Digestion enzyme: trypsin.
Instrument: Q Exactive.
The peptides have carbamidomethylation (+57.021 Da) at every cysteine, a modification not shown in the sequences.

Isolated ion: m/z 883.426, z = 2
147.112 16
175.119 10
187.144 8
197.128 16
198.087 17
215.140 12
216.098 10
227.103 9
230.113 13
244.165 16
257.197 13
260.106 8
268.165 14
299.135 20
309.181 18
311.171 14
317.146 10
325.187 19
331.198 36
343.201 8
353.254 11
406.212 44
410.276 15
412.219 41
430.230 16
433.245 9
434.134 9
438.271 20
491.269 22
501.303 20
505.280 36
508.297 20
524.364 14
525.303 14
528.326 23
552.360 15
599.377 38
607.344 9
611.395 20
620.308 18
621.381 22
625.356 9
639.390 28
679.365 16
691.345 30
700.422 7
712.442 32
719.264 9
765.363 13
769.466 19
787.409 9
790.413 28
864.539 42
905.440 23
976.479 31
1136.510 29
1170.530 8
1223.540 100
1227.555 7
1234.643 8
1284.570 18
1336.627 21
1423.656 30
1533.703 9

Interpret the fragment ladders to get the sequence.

Precursor at m/z 883.426 and 2+, hence neutral mass 1764.837 Da.

y ladder as read from the C-terminus, with water plus a proton (19.018) as the base:
y1 147.112: +128.094 = K
y3 406.212: +259.100 = possibly C(+57.02) + V, or M + Q
y4 505.280: +99.068 = V
y5 620.308: +115.028 = D
y6 691.345: +71.037 = A
y7 790.413: +99.068 = V
y8 905.440: +115.027 = D
y9 976.479: +71.039 = A
y10 1136.510: +160.031 = C(+57.02)
y11 1223.540: +87.030 = S
y12 1336.627: +113.087 = L/I
y13 1423.656: +87.029 = S
Spacing between the final y ion and MH+: 342.19 = possibly R + W

b-ion ladder, read starting at the N-terminus, from a single proton (1.007):
b2 215.140: +214.133 = possibly L/I + T
b3 343.201: +128.061 = Q
b4 430.230: +87.029 = S

Partial sequence: (214.133 Da)QSLSCADVADV(259.100 Da)K. I and L are not distinguished.

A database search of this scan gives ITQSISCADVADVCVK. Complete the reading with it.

IT weighs 214.132, for the gap of 214.133.
C[Carbamidomethyl]V weighs 259.099, for the gap of 259.100.
Its calculated mass is 1764.839 Da, and the precursor gives 1764.837.

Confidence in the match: 99%
Identified fragments:
y1: 147.112
y3: 406.212
y4: 505.280
y5: 620.308
y6: 691.345
y7: 790.413
y8: 905.440
y9: 976.479
y10: 1136.510
y11: 1223.540
y12: 1336.627
y13: 1423.656
b2: 215.140
b3: 343.201
b4: 430.230
y14-H2O: 1533.703
b2-H2O: 197.128
b3-H2O: 325.187
b4-H2O: 412.219
b5-H2O: 525.303
a2: 187.144
int. QS-H2O: 198.087
int. QS: 216.098
int. TQ: 230.113
int. VC: 260.106
int. TQS-H2O: 299.135
int. TQS: 317.146
int. SCAD: 434.134